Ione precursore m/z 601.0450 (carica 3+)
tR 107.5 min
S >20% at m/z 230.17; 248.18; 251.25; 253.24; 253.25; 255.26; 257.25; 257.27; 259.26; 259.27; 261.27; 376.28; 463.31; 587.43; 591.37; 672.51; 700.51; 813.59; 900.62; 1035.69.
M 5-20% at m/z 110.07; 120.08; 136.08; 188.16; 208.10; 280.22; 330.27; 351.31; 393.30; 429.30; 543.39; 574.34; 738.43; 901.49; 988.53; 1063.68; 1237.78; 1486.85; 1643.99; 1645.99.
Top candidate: (tmt)-K(tmt)LISYFQSK(tmt)
Confidence: almost certain
Formula: C77[13C]12H144N15[15N]3O20
Calculated mass: 1800.1118 Da
Intensity explained: 31%
Backbone bonds with an ion: 8 of 8
Fragment matches: y1 (376.28) | y2 (463.31) | y3 (591.37) | y4 (738.43) | y6 (988.53) | b1 (587.43) | b2 (700.51) | b3 (813.59) | b4 (900.62) | b5 (1063.68) | y3-NH3 (574.34) | a2 (672.51) | Imm-F (120.08) | Imm-Y (136.08) | intact tag (230.17)

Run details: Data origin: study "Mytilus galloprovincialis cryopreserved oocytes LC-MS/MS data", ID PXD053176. The biological material was derived from Mytilus galloprovincialis. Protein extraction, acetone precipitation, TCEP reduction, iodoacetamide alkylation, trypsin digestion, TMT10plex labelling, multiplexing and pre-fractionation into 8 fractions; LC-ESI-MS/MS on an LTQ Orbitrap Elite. The protein sample was treated with trypsin for digestion. Acquired on LTQ Orbitrap Elite.